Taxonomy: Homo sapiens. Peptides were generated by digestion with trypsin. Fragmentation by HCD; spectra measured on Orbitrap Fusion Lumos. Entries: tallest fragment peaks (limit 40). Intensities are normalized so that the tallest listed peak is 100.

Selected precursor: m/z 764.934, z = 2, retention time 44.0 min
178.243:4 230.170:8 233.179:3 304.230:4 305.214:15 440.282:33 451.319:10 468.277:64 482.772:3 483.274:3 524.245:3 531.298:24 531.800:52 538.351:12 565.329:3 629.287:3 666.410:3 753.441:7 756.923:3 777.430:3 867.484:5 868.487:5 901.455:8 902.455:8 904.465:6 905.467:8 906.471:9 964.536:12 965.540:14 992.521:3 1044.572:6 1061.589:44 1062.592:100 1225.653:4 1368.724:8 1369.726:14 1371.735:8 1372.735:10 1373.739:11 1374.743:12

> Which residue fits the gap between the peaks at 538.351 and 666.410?
That is a gap of 128.059, so it matches glutamine (Q) (residue mass 128.059).

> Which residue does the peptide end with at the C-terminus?
K (lysine).

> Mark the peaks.
451.319 (y1 +K[TMTpro]), 538.351 (y2 +S), 666.410 (y3 +Q), 753.441 (y4 +S), 867.484 (y5 +N), 964.536 (y6 +P), 482.772 (y6++), 1061.589 (y7 +P), 531.298 (y7++), 468.277 (b1 +[TMTpro]-Y), 565.329 (b2 +P), 1044.572 (y7-NH3), 440.282 (a1), 524.245 (int PPNSQ), 305.214 (whole tag), 868.487 (y5 M+1), 965.540 (y6 M+1)

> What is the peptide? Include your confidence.
[TMTpro]-YPPNSQSK[TMTpro]
Certainty: very strong, 99%

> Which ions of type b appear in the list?
b1 and b2.